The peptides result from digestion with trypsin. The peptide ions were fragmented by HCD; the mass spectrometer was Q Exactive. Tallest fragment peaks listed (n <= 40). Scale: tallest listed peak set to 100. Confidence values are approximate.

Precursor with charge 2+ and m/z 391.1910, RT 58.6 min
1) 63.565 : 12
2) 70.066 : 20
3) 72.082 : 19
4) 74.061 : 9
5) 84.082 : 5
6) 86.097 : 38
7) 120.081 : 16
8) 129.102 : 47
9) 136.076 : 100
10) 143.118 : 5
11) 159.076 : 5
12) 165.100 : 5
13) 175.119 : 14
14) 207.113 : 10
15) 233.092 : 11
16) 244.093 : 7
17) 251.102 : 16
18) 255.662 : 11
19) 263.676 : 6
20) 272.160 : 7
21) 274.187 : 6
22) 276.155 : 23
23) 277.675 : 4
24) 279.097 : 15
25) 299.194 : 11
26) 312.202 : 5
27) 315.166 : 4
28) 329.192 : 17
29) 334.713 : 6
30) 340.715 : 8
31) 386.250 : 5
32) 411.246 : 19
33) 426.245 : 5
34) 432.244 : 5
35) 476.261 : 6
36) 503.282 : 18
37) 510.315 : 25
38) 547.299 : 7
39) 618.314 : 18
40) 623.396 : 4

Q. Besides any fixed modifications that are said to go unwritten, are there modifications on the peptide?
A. No reportable modification.

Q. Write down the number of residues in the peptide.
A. The peptide is 7 residues long.

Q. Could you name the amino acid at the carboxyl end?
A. E, that is, glutamate.

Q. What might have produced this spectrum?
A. YDAGVKE, probability 0.95

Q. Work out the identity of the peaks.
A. 136.08 [immonium Y], 276.16 [y2], 72.08 [immonium V], 503.28 [y5], 618.31 [y6], 251.10 [a2], 279.10 [b2], 244.09 [DAG internal], 432.24 [y4], 84.08 [immonium K-17]

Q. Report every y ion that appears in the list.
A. y2, y4, y5 and y6.

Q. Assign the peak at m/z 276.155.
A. The m/z 276.155 peak is y2, meaning the last 2 residues (KE), charge 1+.